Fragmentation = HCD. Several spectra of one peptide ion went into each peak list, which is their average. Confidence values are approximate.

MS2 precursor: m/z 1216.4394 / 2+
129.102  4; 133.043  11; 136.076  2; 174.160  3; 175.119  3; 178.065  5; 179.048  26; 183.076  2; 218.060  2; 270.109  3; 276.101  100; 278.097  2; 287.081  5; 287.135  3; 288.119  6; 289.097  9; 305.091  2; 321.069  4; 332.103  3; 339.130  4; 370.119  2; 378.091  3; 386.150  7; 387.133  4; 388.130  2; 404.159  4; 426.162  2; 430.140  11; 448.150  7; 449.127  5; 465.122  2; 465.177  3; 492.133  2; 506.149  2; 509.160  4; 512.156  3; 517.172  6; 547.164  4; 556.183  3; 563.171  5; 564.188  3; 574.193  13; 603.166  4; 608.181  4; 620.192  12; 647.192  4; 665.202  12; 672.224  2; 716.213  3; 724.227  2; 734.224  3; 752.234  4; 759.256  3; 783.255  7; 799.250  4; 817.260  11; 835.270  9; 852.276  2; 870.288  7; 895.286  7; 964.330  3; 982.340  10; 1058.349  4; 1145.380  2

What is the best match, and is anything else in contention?
  (ac)-TGSC(cam)C(cam)GSTFSSLSYGGGC(cam)C(cam)QPC(cam) (very high, 99%)

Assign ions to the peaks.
{"imm. C(cam)": 133.043, "imm. Y": 136.076, "y1": 179.048, "b2-H2O": 183.076, "internal C(cam)G": 218.060, "b3-H2O": 270.109, "y2": 276.101, "internal GSC(cam)-H2O": 287.081, "b3": 288.119, "internal C(cam)Q": 289.097, "internal GSC(cam)": 305.091, "internal C(cam)C(cam)": 321.069, "internal GGGC(cam)": 332.103, "internal C(cam)C(cam)G": 378.091, "y3-H2O": 386.150, "y3-NH3": 387.133, "y3": 404.159, "b4-H2O": 430.140, "b4": 448.150, "internal C(cam)C(cam)Q": 449.127, "internal GSC(cam)C(cam)": 465.122, "internal GC(cam)C(cam)Q": 506.149, "y4-NH3": 547.164, "y4": 564.188, "b5": 608.181, "b6-H2O": 647.192, "b6": 665.202, "y5": 724.227, "b7-H2O": 734.224, "b7": 752.234, "b8-H2O": 835.270, "y8": 895.286, "b9-H2O": 982.340, "y9": 1058.349, "y10": 1145.380}

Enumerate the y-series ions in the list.
y1, y2, y3, y4, y5, y8, y9 and y10.